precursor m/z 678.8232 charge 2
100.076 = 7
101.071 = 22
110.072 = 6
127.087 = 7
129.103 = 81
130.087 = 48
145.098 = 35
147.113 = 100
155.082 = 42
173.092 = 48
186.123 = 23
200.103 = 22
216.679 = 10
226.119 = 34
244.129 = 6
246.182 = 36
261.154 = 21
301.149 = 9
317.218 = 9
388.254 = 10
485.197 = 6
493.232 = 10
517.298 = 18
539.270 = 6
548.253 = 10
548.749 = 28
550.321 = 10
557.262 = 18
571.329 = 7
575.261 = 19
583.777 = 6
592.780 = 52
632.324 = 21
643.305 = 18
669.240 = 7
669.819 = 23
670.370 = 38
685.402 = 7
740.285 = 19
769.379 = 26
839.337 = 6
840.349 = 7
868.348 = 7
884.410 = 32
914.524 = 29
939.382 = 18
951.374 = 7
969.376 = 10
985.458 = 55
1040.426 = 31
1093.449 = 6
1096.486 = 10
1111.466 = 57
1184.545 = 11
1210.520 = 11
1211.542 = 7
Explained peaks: 147.113 is y1, 129.103 is y1-H2O, 1111.466 is b11, 985.458 is y9, 592.780 is y11++, 173.092 is b2, 130.087 is y1-NH3, 155.082 is b2-H2O, 246.182 is y2, 145.098 is a2, 226.119 is b3-H2O, 884.410 is y8, 1040.426 is b10, 548.749 is y10-NH3++, 769.379 is y7, 669.819 is p-H2O++, 101.071 is imm. Q, 200.103 is internal AQ, 632.324 is y6, 557.262 is y10++, 643.305 is y12++, 517.298 is y5, 1184.545 is y11, 1210.520 is b12, 388.254 is y4, 1096.486 is y10-NH3, 493.232 is y9++, 548.253 is y10-H2O++, 301.149 is internal TAQ, 317.218 is y3, 840.349 is b8, 951.374 is b9-H2O, 583.777 is y11-H2O++, 1093.449 is b11-H2O, 110.072 is imm. H, 485.197 is b9++, 244.129 is b3
Candidate sequences:
- ATAQTDHDEAAVK, secure
Modified residues: none | Chemical formula: C55H89N17O23 | Calculated mass: 1355.6317 Da | Intensity explained: 79% | Bond coverage: 12 of 12 | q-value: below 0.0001 | Organism: Frankia alni

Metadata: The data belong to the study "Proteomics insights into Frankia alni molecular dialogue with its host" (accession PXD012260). This sample is of Frankia alni ACN14a origin. Proteomic profiling of the nitrogen-fixing actinobacterium Frankia alni ACN14a to define proteins involved in its molecular dialogue with its actinorhizal plant host. Proteins were cut into peptides with trypsin. Data were collected on Q Exactive.